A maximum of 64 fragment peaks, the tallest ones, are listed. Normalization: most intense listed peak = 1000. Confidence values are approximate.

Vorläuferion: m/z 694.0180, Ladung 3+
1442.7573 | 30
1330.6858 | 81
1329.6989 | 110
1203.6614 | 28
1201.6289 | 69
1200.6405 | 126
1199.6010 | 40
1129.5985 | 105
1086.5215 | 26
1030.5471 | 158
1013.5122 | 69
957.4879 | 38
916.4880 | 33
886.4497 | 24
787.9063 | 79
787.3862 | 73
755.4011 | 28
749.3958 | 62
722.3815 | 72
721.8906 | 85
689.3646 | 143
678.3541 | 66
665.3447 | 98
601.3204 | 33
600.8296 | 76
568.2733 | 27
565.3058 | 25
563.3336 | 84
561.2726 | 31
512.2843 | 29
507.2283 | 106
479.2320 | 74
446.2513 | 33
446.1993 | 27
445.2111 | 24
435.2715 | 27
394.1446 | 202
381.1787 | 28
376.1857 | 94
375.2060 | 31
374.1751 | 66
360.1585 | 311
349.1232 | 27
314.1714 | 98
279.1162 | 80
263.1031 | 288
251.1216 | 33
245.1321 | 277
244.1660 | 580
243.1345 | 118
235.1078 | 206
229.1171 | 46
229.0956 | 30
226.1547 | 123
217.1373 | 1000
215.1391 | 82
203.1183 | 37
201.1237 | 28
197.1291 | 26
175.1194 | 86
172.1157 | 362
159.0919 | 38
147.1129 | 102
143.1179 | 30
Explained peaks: {"147.11": "y1 +K", "244.17": "y2 +P", "375.21": "y3 +M", "561.27": "y5 +DA", "689.36": "y6 +K", "916.49": "y8 +NI", "1129.60": "y10 +VN", "565.31": "y10²⁺", "1200.64": "y11 +A", "600.83": "y11²⁺", "665.34": "y12²⁺ +E", "1442.76": "y13 +L", "721.89": "y13²⁺", "245.13": "b2 +ML", "360.16": "b3 +D", "507.23": "b4 +F", "226.15": "y2-H2O", "1013.51": "y9-NH3", "217.14": "a2", "479.23": "a4", "201.12": "internal LD-CO", "215.14": "internal LE-CO", "229.10": "internal NN", "229.12": "internal LD", "235.11": "internal DF-CO", "243.13": "internal LE", "251.12": "internal FM-CO", "263.10": "internal DF", "279.12": "internal FM", "314.17": "internal LEA", "374.18": "internal MLE", "376.19": "internal LDF", "394.14": "internal DFM", "445.21": "internal MLEA"}
Proposed sequence: MLDFMLEAVNNIKDAMPK
How sure: high, 99%
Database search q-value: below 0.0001; Organism: Mus musculus; Precursor neutral mass: 2079.032 Da; Residues whose order the peaks leave open: M1-L2, V9-N10, N11-I12, D14-A15

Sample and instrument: The sample comes from Mus musculus. Sample details: strain: GAN-KP gastric cancer cells; material: extracellular vesicles from conditioned medium. Proteolysis: trypsin. MS/MS acquired on Q Exactive.